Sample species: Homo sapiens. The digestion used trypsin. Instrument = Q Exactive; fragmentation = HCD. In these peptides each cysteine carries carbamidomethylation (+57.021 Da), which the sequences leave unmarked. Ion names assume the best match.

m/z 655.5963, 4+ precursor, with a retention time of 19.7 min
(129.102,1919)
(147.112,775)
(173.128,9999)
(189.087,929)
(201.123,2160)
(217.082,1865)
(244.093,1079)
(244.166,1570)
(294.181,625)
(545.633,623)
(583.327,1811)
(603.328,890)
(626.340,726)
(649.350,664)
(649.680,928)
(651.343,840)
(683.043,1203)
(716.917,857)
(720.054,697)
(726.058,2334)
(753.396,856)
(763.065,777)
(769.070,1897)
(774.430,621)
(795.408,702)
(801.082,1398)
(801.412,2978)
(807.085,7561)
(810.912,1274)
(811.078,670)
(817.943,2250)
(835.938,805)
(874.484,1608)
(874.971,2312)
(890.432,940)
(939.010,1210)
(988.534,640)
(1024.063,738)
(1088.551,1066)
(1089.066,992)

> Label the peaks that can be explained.
129.10 [y1-H2O], 147.11 [y1], 173.13 [a2], 201.12 [b2], 244.09 [NE internal], 244.17 [y2], 603.33 [y9++], 626.34 [y15+++], 651.34 [precursor-NH3++++], 683.04 [y17+++], 726.06 [y18+++], 753.40 [y12++], 769.07 [y19+++], 807.09 [y20+++], 810.91 [y13++], 874.97 [y14++], 939.01 [y15++], 988.53 [y16++], 1024.06 [y17++]

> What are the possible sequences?
SLNEEAVKKDNSVHWERPQKPK, 99%

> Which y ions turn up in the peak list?
y1, y2, y9, y12, y13, y14, y15, y16, y17, y18, y19 and y20.